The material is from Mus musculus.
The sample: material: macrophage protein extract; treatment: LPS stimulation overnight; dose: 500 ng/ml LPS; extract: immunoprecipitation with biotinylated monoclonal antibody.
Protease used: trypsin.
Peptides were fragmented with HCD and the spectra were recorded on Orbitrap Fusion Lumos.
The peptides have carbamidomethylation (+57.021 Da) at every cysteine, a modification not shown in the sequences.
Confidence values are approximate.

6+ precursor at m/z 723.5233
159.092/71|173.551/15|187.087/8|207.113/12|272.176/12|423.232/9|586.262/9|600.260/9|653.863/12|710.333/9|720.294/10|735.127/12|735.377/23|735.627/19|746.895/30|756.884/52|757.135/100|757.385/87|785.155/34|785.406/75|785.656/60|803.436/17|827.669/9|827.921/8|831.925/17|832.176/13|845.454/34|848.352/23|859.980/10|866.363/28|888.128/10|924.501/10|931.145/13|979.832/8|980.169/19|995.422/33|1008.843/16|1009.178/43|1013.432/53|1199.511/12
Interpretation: EQVHEDQFWLSFEGRPMEDKELLGEYGLKPQCTVIK
Certainty: 0.90
Modified residues: only the fixed ones; Elemental formula: C194H295N49O60S2; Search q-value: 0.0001; Taxon: Mus musculus; Observed mass: 4335.096 Da
Fragment assignments: 845.454 y7; 423.232 y7(2+); 653.863 y11(2+); 746.895 y13(2+) +GE; 803.436 y14(2+) +L; 859.980 y15(2+) +L; 924.501 y16(2+) +E; 979.832 y25(3+); 1008.843 y26(3+) +S; 866.363 b7; 1013.432 b8 +F; 1199.511 b9 +W; 600.260 b9(2+); 720.294 b6-H2O; 848.352 b7-H2O; 995.422 b8-H2O; 586.262 internal PQCTV; 159.092 immonium W; 980.169 y25(3+) isotope; 1009.178 y26(3+) isotope